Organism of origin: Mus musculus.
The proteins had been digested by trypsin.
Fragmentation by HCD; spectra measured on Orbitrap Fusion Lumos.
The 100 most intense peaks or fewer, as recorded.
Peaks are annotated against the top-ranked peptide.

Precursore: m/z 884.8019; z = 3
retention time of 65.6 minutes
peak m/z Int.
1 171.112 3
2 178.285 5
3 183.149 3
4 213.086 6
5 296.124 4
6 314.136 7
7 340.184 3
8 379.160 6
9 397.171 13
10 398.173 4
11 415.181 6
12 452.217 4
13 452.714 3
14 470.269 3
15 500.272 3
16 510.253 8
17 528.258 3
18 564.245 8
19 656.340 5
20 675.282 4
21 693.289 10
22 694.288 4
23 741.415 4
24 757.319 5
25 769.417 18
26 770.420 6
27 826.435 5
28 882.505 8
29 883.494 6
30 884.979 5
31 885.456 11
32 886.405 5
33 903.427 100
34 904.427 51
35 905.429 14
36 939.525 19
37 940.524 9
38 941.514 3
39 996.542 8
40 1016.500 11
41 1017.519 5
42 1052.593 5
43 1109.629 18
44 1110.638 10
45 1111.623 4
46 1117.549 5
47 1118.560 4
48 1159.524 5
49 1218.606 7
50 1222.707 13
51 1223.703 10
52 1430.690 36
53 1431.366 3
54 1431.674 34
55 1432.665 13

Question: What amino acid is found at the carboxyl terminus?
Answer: Lysine, K.

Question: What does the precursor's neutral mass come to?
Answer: 2651.384 Da, from (m/z − 1.00728) × 3.

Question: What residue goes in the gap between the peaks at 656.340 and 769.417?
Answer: gap=113.077; residue=leucine or isoleucine (L/I); residue mass=113.084

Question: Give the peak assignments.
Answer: 564.25 = y4, 693.29 = y5, 903.43 = y7, 452.22 = y7^2, 1016.50 = y8, 1117.55 = y9, 1218.61 = y10, 1430.69 = y12, 656.34 = b5, 769.42 = b6, 882.51 = b7, 939.53 = b8, 470.27 = b8^2, 1052.59 = b9, 1109.63 = b10, 1222.71 = b11, 675.28 = y5-H2O, 886.41 = y7-NH3, 171.11 = internal IG, 213.09 = internal PD, 296.12 = internal PDT-H2O, 314.14 = internal PDT, 340.18 = internal PIE, 415.18 = internal PDTT, 757.32 = internal PIEC[Carbamidomethyl]QE, 694.29 = y5 iso1, 770.42 = b6 iso1, 904.43 = y7 iso1, 905.43 = y7 iso2, 940.52 = b8 iso1, 1110.64 = b10 iso1, 1118.56 = y9 iso1, 1223.70 = b11 iso1

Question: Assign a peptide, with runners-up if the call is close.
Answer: VK[GG]AENIIGLGLPDTTIPIEC[Carbamidomethyl]QEK
Confidence: 0.99

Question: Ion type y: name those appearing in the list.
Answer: y4, y5, y7, y8, y9, y10 and y12.

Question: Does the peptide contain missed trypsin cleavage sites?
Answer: Zero missed sites.

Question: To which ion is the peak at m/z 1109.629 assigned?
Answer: The m/z 1109.629 peak is b10, meaning the first 10 residues (VKAENIIGLG), charge 1+.

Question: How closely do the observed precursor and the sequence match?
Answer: Calculated m/z: 884.8019; error: -0.1 ppm.